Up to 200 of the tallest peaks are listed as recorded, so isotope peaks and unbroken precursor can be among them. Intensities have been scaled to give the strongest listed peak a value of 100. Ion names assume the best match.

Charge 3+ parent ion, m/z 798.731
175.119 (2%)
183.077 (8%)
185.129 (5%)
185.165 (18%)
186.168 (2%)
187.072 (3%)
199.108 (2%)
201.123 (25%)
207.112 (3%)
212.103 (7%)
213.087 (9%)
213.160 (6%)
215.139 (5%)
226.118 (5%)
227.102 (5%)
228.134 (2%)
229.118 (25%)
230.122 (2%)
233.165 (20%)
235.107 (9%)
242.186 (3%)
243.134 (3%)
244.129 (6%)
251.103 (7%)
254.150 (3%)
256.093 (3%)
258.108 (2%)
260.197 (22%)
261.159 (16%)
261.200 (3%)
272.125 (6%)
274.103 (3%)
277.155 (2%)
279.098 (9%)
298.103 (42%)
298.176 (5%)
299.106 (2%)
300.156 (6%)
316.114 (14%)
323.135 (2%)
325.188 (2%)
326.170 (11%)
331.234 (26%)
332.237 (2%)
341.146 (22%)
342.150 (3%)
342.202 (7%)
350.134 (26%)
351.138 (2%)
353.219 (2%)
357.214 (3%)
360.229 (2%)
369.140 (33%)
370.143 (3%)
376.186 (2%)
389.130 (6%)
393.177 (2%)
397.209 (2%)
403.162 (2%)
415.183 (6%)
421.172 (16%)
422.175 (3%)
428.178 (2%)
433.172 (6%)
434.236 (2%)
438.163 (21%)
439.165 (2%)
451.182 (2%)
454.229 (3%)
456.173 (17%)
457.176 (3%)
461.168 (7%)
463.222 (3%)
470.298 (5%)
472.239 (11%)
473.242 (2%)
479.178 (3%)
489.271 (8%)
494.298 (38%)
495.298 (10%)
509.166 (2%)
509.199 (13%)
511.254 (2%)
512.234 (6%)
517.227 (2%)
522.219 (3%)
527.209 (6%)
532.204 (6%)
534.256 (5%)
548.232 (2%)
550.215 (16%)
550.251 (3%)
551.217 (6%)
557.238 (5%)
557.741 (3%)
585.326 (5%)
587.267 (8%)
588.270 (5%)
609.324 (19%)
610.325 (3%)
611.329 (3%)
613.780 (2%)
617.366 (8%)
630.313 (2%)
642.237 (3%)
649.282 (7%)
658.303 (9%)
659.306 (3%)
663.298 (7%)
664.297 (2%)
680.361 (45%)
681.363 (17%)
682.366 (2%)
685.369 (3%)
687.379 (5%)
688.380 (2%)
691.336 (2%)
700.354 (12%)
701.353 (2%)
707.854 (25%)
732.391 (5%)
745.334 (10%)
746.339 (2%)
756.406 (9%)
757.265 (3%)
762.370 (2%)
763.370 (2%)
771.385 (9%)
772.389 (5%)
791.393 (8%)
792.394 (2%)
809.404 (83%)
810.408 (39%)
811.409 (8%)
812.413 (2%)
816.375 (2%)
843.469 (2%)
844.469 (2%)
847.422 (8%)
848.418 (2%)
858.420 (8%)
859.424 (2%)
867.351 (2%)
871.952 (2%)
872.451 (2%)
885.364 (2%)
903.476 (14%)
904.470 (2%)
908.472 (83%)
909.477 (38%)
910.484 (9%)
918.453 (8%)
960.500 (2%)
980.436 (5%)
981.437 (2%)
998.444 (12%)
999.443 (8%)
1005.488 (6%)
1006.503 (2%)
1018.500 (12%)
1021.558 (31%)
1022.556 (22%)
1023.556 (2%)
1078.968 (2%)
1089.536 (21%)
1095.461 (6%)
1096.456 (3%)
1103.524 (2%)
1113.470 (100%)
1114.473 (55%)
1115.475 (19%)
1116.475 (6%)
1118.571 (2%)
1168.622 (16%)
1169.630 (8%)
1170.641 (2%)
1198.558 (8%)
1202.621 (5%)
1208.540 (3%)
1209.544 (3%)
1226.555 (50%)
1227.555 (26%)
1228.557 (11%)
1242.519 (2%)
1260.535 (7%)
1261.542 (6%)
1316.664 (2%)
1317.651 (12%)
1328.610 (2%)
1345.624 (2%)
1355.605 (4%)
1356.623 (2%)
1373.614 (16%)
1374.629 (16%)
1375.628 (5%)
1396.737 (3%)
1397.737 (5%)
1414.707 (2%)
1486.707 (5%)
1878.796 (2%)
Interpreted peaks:
m/z 183.077: b2
m/z 185.129: internal AL
m/z 185.165: internal LV-CO
m/z 186.168: internal LV-CO M+1
m/z 187.072: internal AD
m/z 201.123: internal ID-CO
m/z 207.112: internal YA-CO
m/z 213.160: internal LV
m/z 229.118: internal ID
m/z 230.122: internal ID M+1
m/z 233.165: internal IF-CO
m/z 235.107: internal YA
m/z 242.186: y2-H2O
m/z 244.129: internal DK
m/z 251.103: internal DY-CO
m/z 256.093: internal DAS-H2O
m/z 258.108: internal ADA
m/z 260.197: y2
m/z 261.159: internal IF
m/z 261.200: y2 M+1
m/z 274.103: internal DAS
m/z 279.098: internal DY
m/z 298.103: b3
m/z 299.106: b3 M+1
m/z 300.156: internal VEA
m/z 316.114: internal EAD
m/z 331.234: y3
m/z 332.237: y3 M+1
m/z 341.146: a4
m/z 342.150: a4 M+1
m/z 342.202: internal IDI
m/z 350.134: internal ADY
m/z 351.138: internal ADY M+1
m/z 357.214: internal DKI
m/z 360.229: internal FLV
m/z 369.140: b4
m/z 370.143: b4 M+1
m/z 376.186: internal DIF
m/z 389.130: internal SADD
m/z 415.183: internal VEAD
m/z 421.172: internal ADYA
m/z 422.175: internal ADYA M+1
m/z 428.178: a5
m/z 438.163: b5-H2O
m/z 439.165: b5-H2O M+1
m/z 456.173: b5
m/z 457.176: b5 M+1
m/z 463.222: internal DYAL
m/z 470.298: internal KIDI
m/z 472.239: internal DDKI
m/z 473.242: internal DDKI M+1
m/z 479.178: internal EADY
m/z 489.271: internal IDIF
m/z 494.298: y4
m/z 495.298: y4 M+1
m/z 509.199: b6-H2O
m/z 527.209: b6
m/z 548.232: b11-H2O 2+
m/z 557.238: b11 2+
m/z 557.741: b11 2+ M+1
m/z 609.324: y5
m/z 610.325: y5 M+1
m/z 611.329: y5 M+2
m/z 613.780: b12 2+
m/z 642.237: b7
m/z 680.361: y6
m/z 681.363: y6 M+1
m/z 682.366: y6 M+2
m/z 757.265: b8
m/z 791.393: y7-H2O
m/z 792.394: y7-H2O M+1
m/z 809.404: y7
m/z 810.408: y7 M+1
m/z 811.409: y7 M+2
m/z 812.413: y7 M+3
m/z 867.351: b9-H2O
m/z 885.364: b9
m/z 908.472: y8
m/z 909.477: y8 M+1
m/z 910.484: y8 M+2
m/z 980.436: b10-H2O
m/z 981.437: b10-H2O M+1
m/z 998.444: b10
m/z 999.443: b10 M+1
m/z 1021.558: y9
m/z 1022.556: y9 M+1
m/z 1023.556: y9 M+2
m/z 1095.461: b11-H2O
m/z 1096.456: b11-H2O M+1
m/z 1113.470: b11
m/z 1114.473: b11 M+1
m/z 1115.475: b11 M+2
m/z 1116.475: b11 M+3
m/z 1168.622: y10
m/z 1169.630: y10 M+1
m/z 1170.641: y10 M+2
m/z 1198.558: a12
m/z 1208.540: b12-H2O
m/z 1209.544: b12-H2O M+1
m/z 1226.555: b12
m/z 1227.555: b12 M+1
m/z 1228.557: b12 M+2
m/z 1345.624: a13
m/z 1355.605: b13-H2O
m/z 1373.614: b13
m/z 1374.629: b13 M+1
m/z 1375.628: b13 M+2
m/z 1396.737: y12
m/z 1486.707: b14
Candidate sequences:
1. (pyro)-QADASADDKIDIFLVEADYALK (99%)
PTMs: cyclisation to pyroglutamate on the N-terminus; Monoisotopic mass: 2393.1638 Da; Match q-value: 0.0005; Precursor neutral mass: 2393.171 Da

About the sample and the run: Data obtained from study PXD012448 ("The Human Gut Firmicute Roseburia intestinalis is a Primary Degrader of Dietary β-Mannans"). The sample comes from Roseburia intestinalis L1-82. Experimental condition: strain: L1-82; genome: PRJNA30005; medium: YCFA with 0.5% acetylated galactoglucomannan; time: mid-exponential phase. Proteins were cut into peptides with trypsin. MS instrument: Q Exactive | fragmentation: HCD.